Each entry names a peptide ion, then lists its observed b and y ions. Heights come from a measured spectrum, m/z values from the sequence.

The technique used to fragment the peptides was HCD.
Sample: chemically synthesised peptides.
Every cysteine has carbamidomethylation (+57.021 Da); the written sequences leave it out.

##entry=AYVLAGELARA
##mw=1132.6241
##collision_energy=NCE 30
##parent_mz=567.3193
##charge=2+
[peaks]
235.108, int 769 <b_2+>
246.156, int 50 <y_2+>
317.193, int 70 <y_3+>
334.176, int 639 <b_3+>
400.735, int 30 <y_8++>
430.277, int 80 <y_4+>
447.260, int 130 <b_4+>
450.269, int 40 <y_9++>
518.297, int 70 <b_5+>
559.320, int 80 <y_5+>
616.341, int 879 <y_6+>
687.378, int 999 <y_7+>
704.361, int 10 <b_7+>
800.462, int 809 <y_8+>
899.531, int 320 <y_9+>

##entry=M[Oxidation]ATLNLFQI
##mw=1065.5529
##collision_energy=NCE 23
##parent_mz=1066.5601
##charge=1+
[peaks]
219.080, int 40 <b_2+>
260.160, int 80 <y_2+>
320.127, int 40 <b_3+>
407.229, int 70 <y_3+>
433.212, int 60 <b_4+>
520.313, int 40 <y_4+>
547.254, int 310 <b_5+>
634.356, int 240 <y_5+>
660.339, int 999 <b_6+>
747.440, int 100 <y_6+>
807.407, int 729 <b_7+>
848.488, int 100 <y_7+>
935.466, int 629 <b_8+>

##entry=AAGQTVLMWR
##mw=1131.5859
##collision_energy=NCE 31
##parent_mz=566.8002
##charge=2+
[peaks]
143.081, int 420 <b_2+>
175.119, int 170 <y_1+>
200.103, int 100 <b_3+>
328.162, int 90 <b_4+>
361.198, int 290 <y_2+>
429.209, int 50 <b_5+>
492.239, int 470 <y_3+>
528.278, int 30 <b_6+>
605.323, int 949 <y_4+>
704.391, int 549 <y_5+>
805.439, int 999 <y_6+>
933.497, int 80 <y_7+>
990.519, int 380 <y_8+>
1061.556, int 30 <y_9+>

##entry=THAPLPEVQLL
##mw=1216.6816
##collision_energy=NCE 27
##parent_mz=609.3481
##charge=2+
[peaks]
132.102, int 90 <y_1+>
239.114, int 70 <b_2+>
245.186, int 390 <y_2+>
309.174, int 30 <b_6++>
310.151, int 130 <b_3+>
373.245, int 90 <y_3+>
373.695, int 130 <b_7++>
423.229, int 490 <b_8++>
472.313, int 20 <y_4+>
487.259, int 450 <b_9++>
520.288, int 460 <b_5+>
543.801, int 280 <b_10++>
617.341, int 20 <b_6+>
698.408, int 170 <y_6+>
746.383, int 589 <b_7+>
845.452, int 400 <b_8+>
908.545, int 10 <y_8+>
973.510, int 999 <b_9+>
1086.594, int 70 <b_10+>